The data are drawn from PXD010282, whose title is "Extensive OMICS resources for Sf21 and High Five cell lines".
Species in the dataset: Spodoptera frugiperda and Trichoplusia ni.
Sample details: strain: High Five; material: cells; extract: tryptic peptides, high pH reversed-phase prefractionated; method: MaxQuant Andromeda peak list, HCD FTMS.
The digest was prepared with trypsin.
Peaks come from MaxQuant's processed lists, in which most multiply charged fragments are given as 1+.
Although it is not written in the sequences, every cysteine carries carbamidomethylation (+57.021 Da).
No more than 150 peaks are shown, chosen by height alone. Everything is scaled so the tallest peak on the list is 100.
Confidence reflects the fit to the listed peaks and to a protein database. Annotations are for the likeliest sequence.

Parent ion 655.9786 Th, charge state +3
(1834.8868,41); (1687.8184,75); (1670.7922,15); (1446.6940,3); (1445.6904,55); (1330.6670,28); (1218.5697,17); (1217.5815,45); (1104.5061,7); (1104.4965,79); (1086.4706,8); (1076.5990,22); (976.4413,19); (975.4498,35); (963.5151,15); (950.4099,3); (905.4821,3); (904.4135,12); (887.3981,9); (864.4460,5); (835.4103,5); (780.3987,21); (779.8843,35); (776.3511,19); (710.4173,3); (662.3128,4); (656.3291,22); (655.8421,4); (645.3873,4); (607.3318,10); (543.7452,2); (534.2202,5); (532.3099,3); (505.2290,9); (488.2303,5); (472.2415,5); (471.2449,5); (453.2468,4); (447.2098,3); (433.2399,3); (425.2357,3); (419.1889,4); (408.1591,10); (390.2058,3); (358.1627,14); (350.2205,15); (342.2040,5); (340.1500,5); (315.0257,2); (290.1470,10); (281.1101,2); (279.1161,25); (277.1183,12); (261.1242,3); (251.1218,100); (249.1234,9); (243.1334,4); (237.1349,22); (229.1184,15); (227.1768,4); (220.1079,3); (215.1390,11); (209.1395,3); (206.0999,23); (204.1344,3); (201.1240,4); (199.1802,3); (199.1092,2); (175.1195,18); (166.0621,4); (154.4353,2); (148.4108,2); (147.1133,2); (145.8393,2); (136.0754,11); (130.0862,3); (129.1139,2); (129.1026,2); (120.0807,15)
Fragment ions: 251.1218 (a2) | 1104.4965 (y9) | 1687.8184 (y14) | 1445.6904 (y12) | 1217.5815 (y10) | 1834.8868 (y15) | 975.4498 (y8) | 779.8843 (y13++) | 1330.6670 (y11) | 279.1161 (b2) | 776.3511 (y6) | 175.1195 (y1) | 120.0807 (imm. F) | 1670.7922 (y14-NH3) | 229.1184 (int(LD)) | 358.1627 (int(ELD)) | 277.1183 (int(FE)) | 904.4135 (y7) | 215.1390 (int(EL-CO)) | 408.1591 (b3) | 290.1470 (y2) | 887.3981 (y7-NH3) | 505.2290 (int(FELD)) | 249.1234 (int(FE-CO)) | 471.2449 (int(ELDL)) | 342.2040 (int(LDL)) | 534.2202 (y4) | 835.4103 (y14-H2O++) | 488.2303 (y8++) | 340.1500 (int(ELD-H2O)) | 419.1889 (y3) | 201.1240 (int(LD-CO)) | 243.1334 (int(EL)) | 662.3128 (y5) | 227.1768 (int(LL)) | 1446.6940 (y12 M+1) | 390.2058 (int(FEL)) | 199.1802 (int(LL-CO)) | 543.7452 (y9-H2O++) | 129.1139 (imm. R)
Likeliest peptide: MFELDLLEAQNKDEDR
Confidence: very strong
Modified residues: none | Molecular formula: C83H132N22O31S | Error: -0.5 ppm | Matched intensity: 72% | Cleavages seen: 15 of 15 | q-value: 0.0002 | Order taken from the database: none